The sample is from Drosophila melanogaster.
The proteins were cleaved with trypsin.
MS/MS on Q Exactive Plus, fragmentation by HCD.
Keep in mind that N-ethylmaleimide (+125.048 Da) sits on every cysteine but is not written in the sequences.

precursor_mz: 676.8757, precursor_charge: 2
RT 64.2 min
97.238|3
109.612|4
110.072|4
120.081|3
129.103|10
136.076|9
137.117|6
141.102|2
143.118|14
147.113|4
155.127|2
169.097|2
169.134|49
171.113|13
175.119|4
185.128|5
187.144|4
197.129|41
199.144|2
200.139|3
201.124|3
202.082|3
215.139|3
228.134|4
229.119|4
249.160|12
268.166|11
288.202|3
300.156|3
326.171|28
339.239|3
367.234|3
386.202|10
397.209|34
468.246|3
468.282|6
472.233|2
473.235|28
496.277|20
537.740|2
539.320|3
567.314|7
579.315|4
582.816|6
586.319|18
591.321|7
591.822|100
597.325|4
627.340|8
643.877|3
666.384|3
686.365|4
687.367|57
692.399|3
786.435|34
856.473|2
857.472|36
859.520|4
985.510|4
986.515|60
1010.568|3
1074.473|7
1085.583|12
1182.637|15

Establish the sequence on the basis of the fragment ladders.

The neutral mass calculated from the precursor m/z 676.8757 and charge 2+ is 1351.737 Da.

y-ion ladder, read starting at the C-terminus, from H2O plus a proton (19.018):
y1 185.128: +166.110 = R(+10.01)
y3 386.202: +201.074 = possibly N + S
y4 473.235: +87.033 = S
y5 586.319: +113.084 = L/I
y6 687.367: +101.048 = T
y7 786.435: +99.068 = V
y8 857.472: +71.037 = A
y9 986.515: +129.043 = E
y10 1085.583: +99.068 = V
y11 1182.637: +97.054 = P
Between the last y ion and the whole peptide (MH+): 170.11 = possibly A + V, or G + L/I

b series (read from the N-terminus; start 1.007, a proton):
b2 171.113: +170.106 = possibly A + V, or G + L/I
b3 268.166: +97.053 = P
b4 367.234: +99.068 = V
b5 496.277: +129.043 = E
b6 567.314: +71.037 = A
b7 666.384: +99.070 = V

What the steps support is {170.106}PVEAVTLS{201.074}R[Label:13C(6)15N(4)]; they leave the rest open. Leu and Ile weigh the same, so both are written L.

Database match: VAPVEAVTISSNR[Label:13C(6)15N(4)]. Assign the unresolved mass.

170.106: VA, 170.106 by calculation
201.074: SN, 201.075 by calculation
Its calculated mass is 1351.733 Da, and the precursor gives 1351.737.

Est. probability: 99%
Interpreted peaks: 141.102 is AP-CO internal, 143.118 is a2, 169.097 is AP internal, 169.134 is PV-CO internal, 171.113 is b2, 185.128 is y1, 187.144 is TI-CO internal, 197.129 is PV internal, 201.124 is VT internal, 202.082 is SN internal, 215.139 is TI internal, 229.119 is VE internal, 268.166 is b3, 300.156 is VEA internal, 326.171 is PVE internal, 339.239 is a4, 367.234 is b4, 386.202 is y3, 397.209 is APVE internal, 468.282 is a5, 473.235 is y4, 496.277 is b5, 539.320 is a6, 567.314 is b6, 582.816 is y11-H2O++, 586.319 is y5, 591.822 is y11++, 597.325 is PVEAVT internal, 627.340 is y12++, 666.384 is b7, 687.367 is y6, 786.435 is y7, 857.472 is y8, 986.515 is y9, 1085.583 is y10, 1182.637 is y11